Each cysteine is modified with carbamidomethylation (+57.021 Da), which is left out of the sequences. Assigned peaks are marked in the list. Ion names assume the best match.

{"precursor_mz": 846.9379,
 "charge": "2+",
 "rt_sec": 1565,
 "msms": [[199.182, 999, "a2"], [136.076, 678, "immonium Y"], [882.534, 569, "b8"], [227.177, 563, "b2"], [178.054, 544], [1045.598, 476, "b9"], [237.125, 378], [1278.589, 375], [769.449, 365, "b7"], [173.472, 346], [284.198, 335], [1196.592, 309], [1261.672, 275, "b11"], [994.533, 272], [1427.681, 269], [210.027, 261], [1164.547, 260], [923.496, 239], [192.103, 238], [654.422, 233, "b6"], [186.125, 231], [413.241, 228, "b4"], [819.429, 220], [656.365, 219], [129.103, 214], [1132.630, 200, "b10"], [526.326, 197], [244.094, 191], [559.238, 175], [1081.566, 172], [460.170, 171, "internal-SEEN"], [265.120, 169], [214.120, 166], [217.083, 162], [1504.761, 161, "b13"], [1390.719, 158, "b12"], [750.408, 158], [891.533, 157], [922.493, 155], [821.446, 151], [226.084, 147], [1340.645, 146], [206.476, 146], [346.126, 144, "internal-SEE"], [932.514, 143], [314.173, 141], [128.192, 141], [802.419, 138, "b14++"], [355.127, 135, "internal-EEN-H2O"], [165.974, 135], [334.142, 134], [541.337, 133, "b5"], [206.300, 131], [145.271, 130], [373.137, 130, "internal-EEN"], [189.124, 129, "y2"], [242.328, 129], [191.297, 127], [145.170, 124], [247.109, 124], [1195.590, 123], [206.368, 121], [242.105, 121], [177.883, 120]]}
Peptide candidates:
1) IIADKIDIYSEENVA (very high)
Elemental formula: C75H121N17O27 | Monoisotopic mass: 1691.8618 Da | Share of listed intensity explained: 40% | Bond coverage: 12 of 14 | Source protein: Putative hydroxylamine oxidoreductase hao (hao_2, A0A2C9CG41) | Location: 355-369 | Precursor neutral mass: 1691.861 Da

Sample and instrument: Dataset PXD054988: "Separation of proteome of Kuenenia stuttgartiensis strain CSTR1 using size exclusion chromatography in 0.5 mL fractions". The sample derives from Candidatus Kuenenia stuttgartensis. Sample details: run type: fraction series; strain: CSTR1; material: cell extract; extract: size exclusion fraction F3 (0.5 mL); fraction: F3. Digested with trypsin. The mass spectrometer used was Orbitrap Fusion, with HCD as the fragmentation method.